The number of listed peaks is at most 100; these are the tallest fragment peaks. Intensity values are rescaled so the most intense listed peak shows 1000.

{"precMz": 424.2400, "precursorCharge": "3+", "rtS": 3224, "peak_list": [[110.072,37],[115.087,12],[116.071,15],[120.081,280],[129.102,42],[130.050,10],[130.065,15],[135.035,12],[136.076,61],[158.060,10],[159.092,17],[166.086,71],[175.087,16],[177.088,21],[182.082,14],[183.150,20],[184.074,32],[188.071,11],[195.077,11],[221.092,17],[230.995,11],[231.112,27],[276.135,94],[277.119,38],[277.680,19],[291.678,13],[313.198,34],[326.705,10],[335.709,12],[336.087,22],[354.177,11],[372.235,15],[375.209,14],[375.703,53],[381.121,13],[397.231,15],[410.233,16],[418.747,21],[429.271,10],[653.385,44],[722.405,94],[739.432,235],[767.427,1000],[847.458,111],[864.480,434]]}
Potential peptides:
- RTRPAANPIQF (prob. 99%)
PTMs: none | Elemental formula: C56H91N19O15 | Theoretical neutral mass: 1269.6942 Da | Error: +3.1 ppm | Precursor neutral mass: 1269.698 Da | Stretches of unproven order: R1-A5, I9-Q10
Fragment matches:
m/z 120.081: F immonium
m/z 166.086: y1
m/z 276.135: y2-H2O
m/z 277.119: y2-NH3
m/z 291.678: b5 2+
m/z 354.177: PAAN internal
m/z 375.209: b7-H2O 2+
m/z 375.703: b7-NH3 2+
m/z 397.231: b3-NH3
m/z 653.385: b6
m/z 739.432: a7
m/z 767.427: b7
m/z 847.458: b8-NH3
m/z 864.480: b8

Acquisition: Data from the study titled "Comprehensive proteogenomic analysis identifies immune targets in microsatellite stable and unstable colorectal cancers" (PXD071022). Sampled organism(s): Homo sapiens. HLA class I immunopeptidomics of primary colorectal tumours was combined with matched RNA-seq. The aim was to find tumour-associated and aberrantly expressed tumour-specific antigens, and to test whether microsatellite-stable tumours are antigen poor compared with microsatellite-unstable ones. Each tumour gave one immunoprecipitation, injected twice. Sample details: material: primary tumor tissue (colon); clinical group: colorectal adenocarcinoma; extract: HLA class I peptides (W6/32 immunoprecipitation). Enzyme field: none; sample not digested. Measurements were performed with Orbitrap Ascend as the instrument.